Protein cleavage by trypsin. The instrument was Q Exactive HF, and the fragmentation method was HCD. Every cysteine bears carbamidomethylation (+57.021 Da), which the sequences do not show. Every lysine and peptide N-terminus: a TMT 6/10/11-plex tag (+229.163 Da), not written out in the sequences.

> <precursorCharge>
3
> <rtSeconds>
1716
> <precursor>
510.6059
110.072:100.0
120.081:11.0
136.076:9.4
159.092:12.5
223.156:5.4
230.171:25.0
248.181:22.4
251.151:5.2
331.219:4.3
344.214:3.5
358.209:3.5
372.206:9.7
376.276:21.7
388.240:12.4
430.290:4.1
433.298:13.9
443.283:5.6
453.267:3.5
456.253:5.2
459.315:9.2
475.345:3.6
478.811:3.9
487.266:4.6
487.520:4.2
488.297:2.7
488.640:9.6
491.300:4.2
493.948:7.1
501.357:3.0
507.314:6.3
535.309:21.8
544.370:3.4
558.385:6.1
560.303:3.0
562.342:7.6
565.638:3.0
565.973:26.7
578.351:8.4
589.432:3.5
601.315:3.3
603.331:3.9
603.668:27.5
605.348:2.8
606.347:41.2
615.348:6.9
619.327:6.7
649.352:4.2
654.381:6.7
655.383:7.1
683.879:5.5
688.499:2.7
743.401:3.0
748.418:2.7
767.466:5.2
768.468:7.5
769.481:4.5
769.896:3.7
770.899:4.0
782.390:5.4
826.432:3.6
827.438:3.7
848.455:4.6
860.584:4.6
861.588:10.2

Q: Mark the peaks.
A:
376.276 → y1 +K
433.298 → y2 +G
562.342 → y3 +E
748.418 → y4 +W
344.214 → b1 +N
619.327 → b4 +SST
782.390 → b5 +Y
601.315 → b4-H2O
136.076 → immonium Y
159.092 → immonium W
230.171 → cleaved tag

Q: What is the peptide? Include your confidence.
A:
  NSSTYWEGK | very high

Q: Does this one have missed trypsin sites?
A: No, none.

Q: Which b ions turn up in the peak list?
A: b1, b4 and b5.

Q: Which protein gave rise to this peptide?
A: Threonine--tRNA ligase 1, cytoplasmic (Tars1, Q5XHY5), residues 252 to 260.